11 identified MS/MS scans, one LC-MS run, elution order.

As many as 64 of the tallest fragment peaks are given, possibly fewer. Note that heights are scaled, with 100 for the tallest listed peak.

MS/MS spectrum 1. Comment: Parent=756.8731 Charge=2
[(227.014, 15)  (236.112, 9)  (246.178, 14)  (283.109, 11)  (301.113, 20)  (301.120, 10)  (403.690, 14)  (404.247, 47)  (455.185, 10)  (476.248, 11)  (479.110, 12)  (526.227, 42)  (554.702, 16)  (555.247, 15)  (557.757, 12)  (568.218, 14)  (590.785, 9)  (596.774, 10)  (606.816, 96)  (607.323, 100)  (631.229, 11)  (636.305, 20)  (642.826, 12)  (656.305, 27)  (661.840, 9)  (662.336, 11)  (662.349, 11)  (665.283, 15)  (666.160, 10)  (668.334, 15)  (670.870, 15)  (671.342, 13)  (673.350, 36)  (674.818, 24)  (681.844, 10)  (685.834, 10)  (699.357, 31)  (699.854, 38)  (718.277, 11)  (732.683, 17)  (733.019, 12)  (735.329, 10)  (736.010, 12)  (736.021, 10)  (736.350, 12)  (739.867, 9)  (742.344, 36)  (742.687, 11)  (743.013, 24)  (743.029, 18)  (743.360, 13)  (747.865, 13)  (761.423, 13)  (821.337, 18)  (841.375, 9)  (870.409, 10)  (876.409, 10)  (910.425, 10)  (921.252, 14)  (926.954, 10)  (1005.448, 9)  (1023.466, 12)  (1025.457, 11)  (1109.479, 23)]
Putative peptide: DGQPGAKGEPGDTGVK 0.90
Error: +6.6 ppm
Source protein: Collagen alpha-1(I) chain (Col1a1, P11087)
Species: Mus musculus
Neutral mass: 1511.732 Da
Explained peaks:
- y2, 246.178
- b3-18, 283.109
- b3, 301.113
- y4, 404.247
- b5, 455.185
- b6, 526.227
- b12^2, 555.247
- b13-18^2, 596.774
- y13^2, 606.816
- y13^2 13C, 607.323
- b7-18, 636.305
- y14-18^2, 661.840
- y14-17^2, 662.336
- y7, 673.350
- b15-18^2, 674.818
- y15^2, 699.357
- y15^2 13C, 699.854
- precursor-18^2, 747.865
- b12, 1109.479

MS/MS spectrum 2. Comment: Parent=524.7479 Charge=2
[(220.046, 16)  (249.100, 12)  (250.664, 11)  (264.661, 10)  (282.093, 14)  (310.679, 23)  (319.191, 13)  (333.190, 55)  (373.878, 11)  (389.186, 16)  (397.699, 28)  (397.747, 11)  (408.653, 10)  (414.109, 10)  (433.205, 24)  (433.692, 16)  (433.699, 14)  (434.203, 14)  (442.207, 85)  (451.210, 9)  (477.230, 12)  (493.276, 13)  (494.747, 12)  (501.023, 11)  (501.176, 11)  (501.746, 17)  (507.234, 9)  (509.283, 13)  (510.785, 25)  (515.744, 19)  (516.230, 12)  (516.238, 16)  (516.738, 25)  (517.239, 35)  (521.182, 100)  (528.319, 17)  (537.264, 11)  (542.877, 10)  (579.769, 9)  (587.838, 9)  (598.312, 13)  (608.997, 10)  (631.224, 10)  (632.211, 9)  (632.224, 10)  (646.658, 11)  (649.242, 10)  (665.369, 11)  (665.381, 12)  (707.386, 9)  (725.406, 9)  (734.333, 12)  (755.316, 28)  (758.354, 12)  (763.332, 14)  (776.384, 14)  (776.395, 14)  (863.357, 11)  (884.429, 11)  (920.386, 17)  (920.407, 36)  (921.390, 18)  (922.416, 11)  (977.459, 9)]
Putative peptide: KGTLQHCDF 0.99
Error: +0.5 ppm
Source protein: Apolipoprotein B-100 (Apob, E9Q414)
Species: Mus musculus
Neutral mass: 1047.481 Da
Explained peaks:
- b5^2, 264.661
- b6^2, 333.190
- b8-18^2, 433.205
- b8-17^2, 433.692
- b8^2, 442.207
- precursor-18^2, 515.744
- precursor-17^2, 516.238
- y4, 521.182
- b5, 528.319
- y5-18, 631.224
- y5-17, 632.211
- y5, 649.242
- b6, 665.369
- y7, 863.357
- y8, 920.386
- y8 13C, 921.390

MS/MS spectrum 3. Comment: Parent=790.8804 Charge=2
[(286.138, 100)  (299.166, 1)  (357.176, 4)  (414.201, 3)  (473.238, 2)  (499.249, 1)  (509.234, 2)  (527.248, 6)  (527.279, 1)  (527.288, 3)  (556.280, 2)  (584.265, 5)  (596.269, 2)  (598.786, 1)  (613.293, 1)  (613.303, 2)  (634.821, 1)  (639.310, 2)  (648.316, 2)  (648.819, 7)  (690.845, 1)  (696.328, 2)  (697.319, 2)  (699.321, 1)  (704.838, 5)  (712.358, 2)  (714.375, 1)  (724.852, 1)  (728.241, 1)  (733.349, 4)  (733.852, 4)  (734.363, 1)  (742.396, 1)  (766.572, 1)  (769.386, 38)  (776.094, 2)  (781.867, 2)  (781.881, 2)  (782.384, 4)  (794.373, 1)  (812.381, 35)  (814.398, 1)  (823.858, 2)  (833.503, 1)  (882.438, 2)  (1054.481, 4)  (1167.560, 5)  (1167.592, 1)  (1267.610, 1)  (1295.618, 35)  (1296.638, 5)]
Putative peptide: SPTAGIGDEEHQQIV 0.90
Error: -1.0 ppm
Source protein: Inhibitory synaptic factor 2A (Insyn2a, Q3USH1)
Species: Mus musculus
Neutral mass: 1579.746 Da
Explained peaks:
- b3, 286.138
- b4, 357.176
- b5, 414.201
- b6, 527.279
- y12-18^2, 639.310
- y12^2, 648.316
- b8, 699.321
- precursor-18^2, 781.881
- precursor-18^2 13C, 782.384
- y7, 882.438
- y9, 1054.481
- y10, 1167.560
- y12, 1295.618

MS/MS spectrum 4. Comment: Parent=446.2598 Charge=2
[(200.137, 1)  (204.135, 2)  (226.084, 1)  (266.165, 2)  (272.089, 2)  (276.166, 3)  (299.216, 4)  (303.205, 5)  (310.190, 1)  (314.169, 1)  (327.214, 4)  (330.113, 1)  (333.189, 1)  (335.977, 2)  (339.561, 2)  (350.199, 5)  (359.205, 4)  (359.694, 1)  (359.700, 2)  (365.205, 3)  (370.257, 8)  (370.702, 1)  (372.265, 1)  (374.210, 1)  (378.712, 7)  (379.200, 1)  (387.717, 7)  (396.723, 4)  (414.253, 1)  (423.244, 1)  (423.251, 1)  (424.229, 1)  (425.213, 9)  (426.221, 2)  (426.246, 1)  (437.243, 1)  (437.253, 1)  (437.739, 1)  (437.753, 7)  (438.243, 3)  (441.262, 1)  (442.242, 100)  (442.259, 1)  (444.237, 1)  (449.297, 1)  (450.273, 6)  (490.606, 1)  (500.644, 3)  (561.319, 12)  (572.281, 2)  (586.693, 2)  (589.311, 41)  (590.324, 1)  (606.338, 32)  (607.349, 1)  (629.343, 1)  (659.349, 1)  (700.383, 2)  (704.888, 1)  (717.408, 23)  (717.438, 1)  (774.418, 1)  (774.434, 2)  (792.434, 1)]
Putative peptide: RGIDFKGV 0.90
Error: +8.6 ppm
Source protein: Probable ATP-dependent RNA helicase DDX52 (Ddx52, Q8K301)
Species: Mus musculus
Neutral mass: 890.505 Da
Explained peaks:
- a3, 299.216
- y3, 303.205
- b3-17, 310.190
- b3, 327.214
- b6-18^2, 350.199
- b6^2, 359.205
- y7-17^2, 359.694
- b7-18^2, 378.712
- b7-17^2, 379.200
- b7^2, 387.717
- b4-18, 424.229
- b4-17, 425.213
- precursor-18^2, 437.253
- precursor-17^2, 437.739
- b4, 442.242
- y4, 450.273
- a5, 561.319
- b5-17, 572.281
- b5, 589.311
- b6-17, 700.383
- b6, 717.408
- b7, 774.434

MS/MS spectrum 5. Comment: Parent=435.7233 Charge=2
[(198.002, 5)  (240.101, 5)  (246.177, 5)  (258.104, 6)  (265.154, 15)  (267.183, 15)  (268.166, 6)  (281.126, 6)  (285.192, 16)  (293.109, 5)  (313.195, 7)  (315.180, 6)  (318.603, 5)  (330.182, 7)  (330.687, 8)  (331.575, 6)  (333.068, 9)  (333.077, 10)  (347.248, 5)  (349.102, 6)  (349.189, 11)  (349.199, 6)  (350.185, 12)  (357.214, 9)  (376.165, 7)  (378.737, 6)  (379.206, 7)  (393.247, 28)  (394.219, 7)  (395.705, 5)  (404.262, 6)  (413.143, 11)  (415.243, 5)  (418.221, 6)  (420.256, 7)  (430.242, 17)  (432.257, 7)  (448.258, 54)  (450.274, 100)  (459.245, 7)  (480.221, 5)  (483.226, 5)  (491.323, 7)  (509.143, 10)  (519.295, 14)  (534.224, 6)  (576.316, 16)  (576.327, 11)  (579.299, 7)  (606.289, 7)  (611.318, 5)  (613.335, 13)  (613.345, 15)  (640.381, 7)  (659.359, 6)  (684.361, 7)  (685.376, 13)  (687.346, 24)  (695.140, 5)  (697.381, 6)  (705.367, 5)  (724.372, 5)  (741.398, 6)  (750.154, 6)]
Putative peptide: EGAYGKVF 0.99
Error: +4.3 ppm
Source protein: Cyclin-dependent kinase 6 (Cdk6, Q64261)
Species: Mus musculus
Neutral mass: 869.432 Da
Explained peaks:
- b3-18, 240.101
- b3, 258.104
- y2, 265.154
- int GKV, 285.192
- int YGK, 349.189
- y3, 393.247
- y4-18, 432.257
- int YGKV, 448.258
- y4, 450.274
- b6, 606.289
- y5, 613.335
- y6, 684.361
- b7-18, 687.346
- b7, 705.367
- y7-17, 724.372
- y7, 741.398

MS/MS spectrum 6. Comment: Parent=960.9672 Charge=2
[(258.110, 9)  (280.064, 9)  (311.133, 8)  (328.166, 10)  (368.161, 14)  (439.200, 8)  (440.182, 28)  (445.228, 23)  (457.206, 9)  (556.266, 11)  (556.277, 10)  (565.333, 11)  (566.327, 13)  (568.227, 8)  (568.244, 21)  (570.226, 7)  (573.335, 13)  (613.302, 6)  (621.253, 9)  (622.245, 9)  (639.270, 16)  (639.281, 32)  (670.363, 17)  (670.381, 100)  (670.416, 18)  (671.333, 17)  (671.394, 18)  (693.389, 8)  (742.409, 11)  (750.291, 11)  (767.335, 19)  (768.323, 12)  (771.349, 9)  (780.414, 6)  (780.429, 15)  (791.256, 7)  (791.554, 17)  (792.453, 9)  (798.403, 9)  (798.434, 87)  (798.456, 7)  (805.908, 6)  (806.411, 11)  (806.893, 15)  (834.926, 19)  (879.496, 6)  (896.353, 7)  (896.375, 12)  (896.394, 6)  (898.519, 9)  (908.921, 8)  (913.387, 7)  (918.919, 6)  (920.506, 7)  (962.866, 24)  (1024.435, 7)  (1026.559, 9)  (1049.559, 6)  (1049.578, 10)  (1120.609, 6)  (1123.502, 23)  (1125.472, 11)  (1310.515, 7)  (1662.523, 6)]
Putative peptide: (-17.03)-QAQEQAQEQVQPKPLES 0.99
Error: -1.4 ppm
Source protein: Apolipoprotein A-IV (Apoa4, P06728)
Species: Mus musculus
Neutral mass: 1919.920 Da
Explained peaks:
- int QE, 258.110
- b3, 311.133
- b4, 440.182
- y4, 445.228
- int AQEQ, 457.206
- int PKPLE, 565.333
- b5, 568.244
- y5, 573.335
- b6-18, 621.253
- b6-17, 622.245
- b6, 639.270
- y6, 670.381
- b7-17, 750.291
- b7, 767.335
- y7-18, 780.429
- y7, 798.434
- y14^2, 805.908
- y14^2 13C, 806.411
- b15-18^2, 834.926
- y8-18, 879.496
- b8, 896.375
- b9, 1024.435
- b10, 1123.502

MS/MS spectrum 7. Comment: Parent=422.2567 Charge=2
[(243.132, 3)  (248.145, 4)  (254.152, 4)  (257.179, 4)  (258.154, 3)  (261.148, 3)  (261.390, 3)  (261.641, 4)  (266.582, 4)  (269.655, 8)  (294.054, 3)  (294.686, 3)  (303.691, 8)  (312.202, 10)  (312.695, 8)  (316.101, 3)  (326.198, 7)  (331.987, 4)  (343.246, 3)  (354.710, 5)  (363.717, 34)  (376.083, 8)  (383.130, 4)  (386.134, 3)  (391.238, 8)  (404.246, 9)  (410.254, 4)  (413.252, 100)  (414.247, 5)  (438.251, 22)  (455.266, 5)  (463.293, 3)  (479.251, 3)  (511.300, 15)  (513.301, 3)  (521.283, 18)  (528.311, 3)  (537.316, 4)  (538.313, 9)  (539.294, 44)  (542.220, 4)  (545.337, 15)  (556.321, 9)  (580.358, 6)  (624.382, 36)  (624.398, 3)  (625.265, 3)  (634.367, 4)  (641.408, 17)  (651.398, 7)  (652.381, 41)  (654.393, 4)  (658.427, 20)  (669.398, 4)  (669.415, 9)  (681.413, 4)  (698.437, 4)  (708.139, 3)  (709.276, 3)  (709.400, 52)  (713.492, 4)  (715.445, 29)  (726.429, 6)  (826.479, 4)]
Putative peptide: QGLRTIGV 0.99
Error: +1.7 ppm
Neutral mass: 842.499 Da
Explained peaks:
- int RT, 258.154
- b5-18^2, 269.655
- b6-18^2, 326.198
- b7-18^2, 354.710
- b7^2, 363.717
- precursor-18^2, 413.252
- b4-17, 438.251
- b4, 455.266
- y5-17, 528.311
- b5-18, 538.313
- b5-17, 539.294
- y5, 545.337
- b5, 556.321
- y6-17, 641.408
- b6-18, 651.398
- b6-17, 652.381
- y6, 658.427
- b6, 669.398
- b7-17, 709.400
- y7, 715.445
- b7, 726.429

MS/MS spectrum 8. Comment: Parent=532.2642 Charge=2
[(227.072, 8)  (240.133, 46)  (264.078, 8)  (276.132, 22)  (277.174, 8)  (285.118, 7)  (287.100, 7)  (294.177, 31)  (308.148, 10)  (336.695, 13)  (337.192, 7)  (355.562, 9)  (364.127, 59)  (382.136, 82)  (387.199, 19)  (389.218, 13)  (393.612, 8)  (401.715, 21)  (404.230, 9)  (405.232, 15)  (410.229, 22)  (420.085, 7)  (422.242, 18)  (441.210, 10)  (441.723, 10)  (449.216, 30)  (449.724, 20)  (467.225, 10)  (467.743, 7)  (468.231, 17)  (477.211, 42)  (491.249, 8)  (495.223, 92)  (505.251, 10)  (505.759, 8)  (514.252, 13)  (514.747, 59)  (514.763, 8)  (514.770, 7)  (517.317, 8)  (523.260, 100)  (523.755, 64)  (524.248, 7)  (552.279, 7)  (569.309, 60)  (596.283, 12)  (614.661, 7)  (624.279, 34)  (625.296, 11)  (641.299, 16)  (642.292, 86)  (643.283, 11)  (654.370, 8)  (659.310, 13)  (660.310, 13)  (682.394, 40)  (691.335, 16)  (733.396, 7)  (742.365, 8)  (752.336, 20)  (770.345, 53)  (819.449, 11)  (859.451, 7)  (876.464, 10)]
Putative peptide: EDHIFQKF 0.99
Error: +0.4 ppm
Neutral mass: 1062.514 Da
Explained peaks:
- int FQ, 276.132
- y2, 294.177
- b3-18, 364.127
- b3, 382.136
- int IFQ, 389.218
- y6-17^2, 401.715
- y3-18, 404.230
- y6^2, 410.229
- y3, 422.242
- b7-17^2, 441.210
- b7^2, 449.724
- a4, 467.225
- y7^2, 467.743
- b4-18, 477.211
- b4, 495.223
- int IFQK, 517.317
- precursor-18^2, 523.260
- precursor-17^2, 523.755
- y4-17, 552.279
- y4, 569.309
- b5-18, 624.279
- b5, 642.292
- y5, 682.394
- b6-18, 752.336
- b6, 770.345
- y6, 819.449

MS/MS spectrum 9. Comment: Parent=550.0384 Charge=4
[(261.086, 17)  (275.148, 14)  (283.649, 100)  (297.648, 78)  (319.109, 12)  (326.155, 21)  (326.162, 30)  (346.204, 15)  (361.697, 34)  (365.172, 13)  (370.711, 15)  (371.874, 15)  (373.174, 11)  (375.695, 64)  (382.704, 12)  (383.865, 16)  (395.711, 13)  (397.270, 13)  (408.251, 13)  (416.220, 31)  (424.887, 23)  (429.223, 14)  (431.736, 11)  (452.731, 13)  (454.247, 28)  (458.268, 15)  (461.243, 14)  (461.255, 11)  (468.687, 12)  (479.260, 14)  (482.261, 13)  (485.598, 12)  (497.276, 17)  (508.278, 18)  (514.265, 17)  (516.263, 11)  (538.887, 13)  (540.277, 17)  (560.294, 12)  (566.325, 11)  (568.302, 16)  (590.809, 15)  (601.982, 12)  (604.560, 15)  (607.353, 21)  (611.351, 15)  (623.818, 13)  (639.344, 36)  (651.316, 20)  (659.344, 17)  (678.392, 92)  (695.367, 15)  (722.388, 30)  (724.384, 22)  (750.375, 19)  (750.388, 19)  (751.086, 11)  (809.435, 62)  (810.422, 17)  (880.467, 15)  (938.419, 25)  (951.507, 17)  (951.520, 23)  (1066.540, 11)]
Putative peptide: RNWHGVPGKVDAAMAGRIYV 0.90
Error: -5.9 ppm
Source protein: Vitronectin (Vtn, P29788)
Species: Mus musculus
Neutral mass: 2196.124 Da
Explained peaks:
- b4^2, 297.648
- b5^2, 326.162
- b6^2, 375.695
- b11^3, 416.220
- b8^2, 452.731
- b17^3, 601.982
- y5, 607.353
- b11^2, 623.818
- b5, 651.316
- b12^2, 659.344
- y6, 678.392
- a6, 722.388
- y14^2, 724.384
- b6, 750.375
- y7, 809.435
- y8, 880.467
- y9, 951.507
- y10, 1066.540

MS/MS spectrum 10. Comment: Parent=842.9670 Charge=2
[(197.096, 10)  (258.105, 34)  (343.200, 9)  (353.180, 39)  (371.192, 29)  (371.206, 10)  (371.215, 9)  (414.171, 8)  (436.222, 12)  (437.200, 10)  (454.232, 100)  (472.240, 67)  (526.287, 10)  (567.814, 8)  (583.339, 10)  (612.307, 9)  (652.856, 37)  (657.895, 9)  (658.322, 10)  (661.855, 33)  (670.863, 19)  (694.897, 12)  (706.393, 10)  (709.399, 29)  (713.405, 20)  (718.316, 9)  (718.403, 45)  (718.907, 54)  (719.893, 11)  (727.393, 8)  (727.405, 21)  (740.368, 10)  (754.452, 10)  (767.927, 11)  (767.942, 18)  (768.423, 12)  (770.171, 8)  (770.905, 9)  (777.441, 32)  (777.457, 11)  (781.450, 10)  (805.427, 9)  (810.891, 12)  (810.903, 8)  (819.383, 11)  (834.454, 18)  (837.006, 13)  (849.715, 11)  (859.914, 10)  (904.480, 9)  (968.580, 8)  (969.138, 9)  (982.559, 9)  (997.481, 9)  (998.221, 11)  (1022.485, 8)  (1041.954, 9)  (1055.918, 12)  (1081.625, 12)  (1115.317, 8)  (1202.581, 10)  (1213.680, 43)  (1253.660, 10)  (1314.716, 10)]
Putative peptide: EQLTPLVRSAGTSLVN 0.90
Error: +2.3 ppm
Source protein: Apolipoprotein A-II (Apoa2, P09813)
Species: Mus musculus
Neutral mass: 1683.919 Da
Explained peaks:
- b2, 258.105
- a3, 343.200
- b3-18, 353.180
- b3, 371.192
- b4-18, 454.232
- b4, 472.240
- b11-18^2, 567.814
- b13-18^2, 661.855
- b13^2, 670.863
- b14-18^2, 718.403
- b14-18^2 13C, 718.907
- b14^2, 727.405
- b15-18^2, 767.927
- b15-17^2, 768.423
- b7, 781.450
- precursor-17^2, 834.454
- y9, 904.480
- y12, 1213.680
- b12, 1253.660
- y13, 1314.716

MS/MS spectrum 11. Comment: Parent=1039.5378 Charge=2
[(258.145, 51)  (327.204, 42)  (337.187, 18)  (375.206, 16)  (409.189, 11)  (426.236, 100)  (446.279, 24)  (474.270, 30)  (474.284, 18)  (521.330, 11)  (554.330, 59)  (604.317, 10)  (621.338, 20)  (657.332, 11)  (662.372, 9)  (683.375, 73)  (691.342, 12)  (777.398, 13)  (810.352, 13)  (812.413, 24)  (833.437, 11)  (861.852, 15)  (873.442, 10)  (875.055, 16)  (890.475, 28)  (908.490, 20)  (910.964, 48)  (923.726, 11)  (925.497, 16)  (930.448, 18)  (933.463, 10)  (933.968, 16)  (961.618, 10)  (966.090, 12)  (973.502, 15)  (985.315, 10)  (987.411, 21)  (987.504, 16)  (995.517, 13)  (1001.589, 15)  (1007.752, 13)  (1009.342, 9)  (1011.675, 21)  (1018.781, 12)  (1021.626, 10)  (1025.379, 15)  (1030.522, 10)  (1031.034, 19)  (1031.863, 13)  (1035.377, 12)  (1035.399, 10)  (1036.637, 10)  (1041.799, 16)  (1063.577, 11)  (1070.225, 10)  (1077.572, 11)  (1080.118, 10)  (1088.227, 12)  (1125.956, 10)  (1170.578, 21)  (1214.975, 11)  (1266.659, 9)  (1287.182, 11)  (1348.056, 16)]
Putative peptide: LVNFFSSLMNLEEKPAPAA 0.99
Error: +2.7 ppm
Source protein: Apolipoprotein A-II (Apoa2, P09813)
Species: Mus musculus
Neutral mass: 2077.061 Da
Explained peaks:
- y3, 258.145
- b3, 327.204
- int PAPA, 337.187
- int NFF, 409.189
- y5, 426.236
- a4, 446.279
- b4, 474.270
- y6, 554.330
- b5-17, 604.317
- b5, 621.338
- y7, 683.375
- b6-17, 691.342
- b7-18, 777.398
- y8, 812.413
- b8-18, 890.475
- b8, 908.490
- b16^2, 910.964
- y9, 925.497
- y17^2, 933.463
- y17^2 13C, 933.968
- precursor-18^2, 1030.522
- precursor-17^2, 1031.034
- y11, 1170.578
- b11, 1266.659

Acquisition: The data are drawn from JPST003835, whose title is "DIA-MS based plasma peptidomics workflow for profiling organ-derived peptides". The analysed material came from Mus musculus. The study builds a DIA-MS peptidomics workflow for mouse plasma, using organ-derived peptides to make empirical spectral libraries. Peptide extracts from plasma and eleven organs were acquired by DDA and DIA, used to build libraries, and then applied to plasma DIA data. The sample: material: plasma; extract: endogenous peptide extract. No enzymatic digestion preceded the measurement of these peptides. Tandem mass spectra were obtained on timsTOF HT.